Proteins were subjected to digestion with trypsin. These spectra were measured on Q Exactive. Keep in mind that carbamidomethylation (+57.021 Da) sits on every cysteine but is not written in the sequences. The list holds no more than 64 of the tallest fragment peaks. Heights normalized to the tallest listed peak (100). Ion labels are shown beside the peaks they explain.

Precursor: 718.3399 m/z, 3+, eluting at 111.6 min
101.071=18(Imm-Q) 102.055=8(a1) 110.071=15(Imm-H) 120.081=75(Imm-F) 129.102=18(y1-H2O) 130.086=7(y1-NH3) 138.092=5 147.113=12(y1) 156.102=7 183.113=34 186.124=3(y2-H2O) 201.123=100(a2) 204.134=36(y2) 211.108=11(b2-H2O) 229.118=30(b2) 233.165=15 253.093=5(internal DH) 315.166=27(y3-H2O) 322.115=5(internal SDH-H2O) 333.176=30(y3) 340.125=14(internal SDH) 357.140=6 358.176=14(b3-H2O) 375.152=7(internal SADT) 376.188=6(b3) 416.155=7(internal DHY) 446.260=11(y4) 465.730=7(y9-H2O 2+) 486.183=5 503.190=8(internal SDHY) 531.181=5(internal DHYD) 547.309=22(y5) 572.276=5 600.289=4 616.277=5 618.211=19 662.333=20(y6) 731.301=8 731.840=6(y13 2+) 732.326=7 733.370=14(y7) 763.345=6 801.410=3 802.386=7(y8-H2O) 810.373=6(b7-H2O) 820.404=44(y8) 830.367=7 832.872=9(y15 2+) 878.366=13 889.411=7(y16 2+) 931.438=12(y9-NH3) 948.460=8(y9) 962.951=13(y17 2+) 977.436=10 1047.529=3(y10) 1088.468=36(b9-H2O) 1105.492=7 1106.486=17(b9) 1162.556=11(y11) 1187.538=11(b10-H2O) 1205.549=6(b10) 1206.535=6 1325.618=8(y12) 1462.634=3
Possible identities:
1. EVFLSDHYDVQSADTIEGK, 0.99
Calculated mass: 2151.9960 Da
Explained intensity: 81%
Bond coverage: 16 of 18
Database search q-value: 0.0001
Neutral mass: 2151.998 Da